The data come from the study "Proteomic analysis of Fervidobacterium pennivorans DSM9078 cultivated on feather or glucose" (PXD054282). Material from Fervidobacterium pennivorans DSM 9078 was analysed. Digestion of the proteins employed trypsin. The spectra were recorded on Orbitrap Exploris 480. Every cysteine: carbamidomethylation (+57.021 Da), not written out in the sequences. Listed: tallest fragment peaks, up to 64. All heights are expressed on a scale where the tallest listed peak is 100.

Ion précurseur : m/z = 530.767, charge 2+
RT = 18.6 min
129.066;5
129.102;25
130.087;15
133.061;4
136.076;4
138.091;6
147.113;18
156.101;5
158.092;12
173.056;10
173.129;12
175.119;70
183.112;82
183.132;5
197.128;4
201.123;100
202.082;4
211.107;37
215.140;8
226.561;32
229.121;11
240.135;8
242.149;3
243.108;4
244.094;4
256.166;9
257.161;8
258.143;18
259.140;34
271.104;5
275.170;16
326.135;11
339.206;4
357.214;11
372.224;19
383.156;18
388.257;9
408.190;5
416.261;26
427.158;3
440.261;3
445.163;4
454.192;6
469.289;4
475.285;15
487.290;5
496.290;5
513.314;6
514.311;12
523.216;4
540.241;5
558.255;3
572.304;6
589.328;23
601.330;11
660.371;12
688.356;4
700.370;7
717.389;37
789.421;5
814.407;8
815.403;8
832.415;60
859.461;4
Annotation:
147.113 → y1
275.170 → y2
388.257 → y3
475.285 → y4
589.328 → y5
660.371 → y6
717.389 → y7
832.415 → y8
229.121 → b2
129.102 → y1-H2O
130.087 → y1-NH3
257.161 → y2-H2O
258.143 → y2-NH3
572.304 → y5-NH3
700.370 → y7-NH3
814.407 → y8-H2O
815.403 → y8-NH3
211.107 → b2-H2O
326.135 → b3-H2O
383.156 → b4-H2O
454.192 → b5-H2O
201.123 → a2
129.066 → int GA
173.056 → int DG
202.082 → int NS
242.149 → int LQ
243.108 → int GAN
244.094 → int DGA
Candidates, best first:
1. EVDGANSLQK - high
Modified residues: none
Formula: C43H73N13O18
Monoisotopic mass: 1059.5197 Da
Bond coverage: 8 of 9
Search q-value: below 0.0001
Neutral mass: 1059.519 Da
Order not fixed by the main ion series: E1-V2